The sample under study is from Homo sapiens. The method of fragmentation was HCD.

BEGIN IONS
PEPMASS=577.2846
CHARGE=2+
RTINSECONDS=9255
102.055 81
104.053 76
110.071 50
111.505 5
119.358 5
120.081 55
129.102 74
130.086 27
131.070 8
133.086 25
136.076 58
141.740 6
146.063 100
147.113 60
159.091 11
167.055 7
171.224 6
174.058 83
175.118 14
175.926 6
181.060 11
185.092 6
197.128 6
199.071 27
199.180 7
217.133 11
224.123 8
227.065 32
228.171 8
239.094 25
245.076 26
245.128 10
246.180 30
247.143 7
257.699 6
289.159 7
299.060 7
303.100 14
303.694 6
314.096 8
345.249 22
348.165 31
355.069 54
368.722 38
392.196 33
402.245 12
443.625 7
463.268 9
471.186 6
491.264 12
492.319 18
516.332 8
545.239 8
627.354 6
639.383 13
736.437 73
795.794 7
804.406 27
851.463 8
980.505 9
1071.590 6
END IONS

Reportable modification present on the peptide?
Yes, it has acetylation on the N-terminus.

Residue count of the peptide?
9 residues in total.

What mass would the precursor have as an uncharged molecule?
1152.555 Da, calculated as (m/z − 1.00728) × 2.

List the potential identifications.
[Acetyl]-MEDPFFVVK, 0.99

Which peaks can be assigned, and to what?
y1 (147.113), y2 (246.180), y3 (345.249), y4 (492.319), y5 (639.383), y6 (736.437), y6^2+ (368.722), y7 (851.463), y8 (980.505), b1 (174.058), b2 (303.100), y1-18 (129.102), y1-17 (130.086), y2-18 (228.171), a1 (146.063), int. PF-28 (217.133), int. ED-18 (227.065), int. ED (245.076), int. PF (245.128), int. FV (247.143), int. PFF (392.196), int. PFFV (491.264), immonium E (102.055), immonium M (104.053), immonium F (120.081)

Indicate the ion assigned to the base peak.
Ion: a1. m/z: 146.063. Corresponds to the first residue (M), charge 1+, minus CO.

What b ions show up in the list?
b1 and b2.

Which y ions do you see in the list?
y1, y2, y3, y4, y5, y6, y7 and y8.